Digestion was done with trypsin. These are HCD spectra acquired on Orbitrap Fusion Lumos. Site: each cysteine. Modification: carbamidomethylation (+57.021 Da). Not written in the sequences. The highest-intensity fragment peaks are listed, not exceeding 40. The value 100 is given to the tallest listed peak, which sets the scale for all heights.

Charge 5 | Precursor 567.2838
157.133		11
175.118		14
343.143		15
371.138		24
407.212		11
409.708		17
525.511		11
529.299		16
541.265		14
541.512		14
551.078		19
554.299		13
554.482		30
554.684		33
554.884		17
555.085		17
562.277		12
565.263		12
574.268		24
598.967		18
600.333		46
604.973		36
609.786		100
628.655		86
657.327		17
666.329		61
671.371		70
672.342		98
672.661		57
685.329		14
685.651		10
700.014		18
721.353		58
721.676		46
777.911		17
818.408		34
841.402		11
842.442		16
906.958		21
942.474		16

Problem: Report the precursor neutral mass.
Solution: 2831.383 Da [(m/z − 1.00728) × 5].

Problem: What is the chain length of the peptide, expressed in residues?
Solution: 25 residues in total.

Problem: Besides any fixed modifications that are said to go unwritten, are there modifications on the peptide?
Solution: Yes, namely oxidation on M8.

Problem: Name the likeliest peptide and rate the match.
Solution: KAITDAAM(+15.99)MAEELKKEQDTSAHLER
Confidence: probable

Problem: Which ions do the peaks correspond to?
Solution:
175.118  y1
554.299  y4
407.212  y7 2+
657.327  y11 2+
777.911  y13 2+
842.442  y14 2+
906.958  y15 2+
604.973  y15 3+
942.474  y16 2+
628.655  y16 3+
672.342  y17 3+
721.353  y18 3+
529.299  b5
600.333  b6
671.371  b7
818.408  b8
409.708  b8 2+
554.482  precursor-CH4SO 5+
554.684  precursor-CH4SO 5+ isotope
554.884  precursor-CH4SO 5+ 2nd isotope
555.085  precursor-CH4SO 5+ 3rd isotope

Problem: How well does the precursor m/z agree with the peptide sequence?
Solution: Referenced to the computed m/z of 567.2831, the error is +1.2 ppm.

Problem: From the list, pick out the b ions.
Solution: b5, b6, b7 and b8.

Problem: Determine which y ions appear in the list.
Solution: y1, y4, y7, y11, y13, y14, y15, y16, y17 and y18.

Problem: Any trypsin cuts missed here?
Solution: The enzyme failed to cut after K1, K14 and K15, giving a count of 3.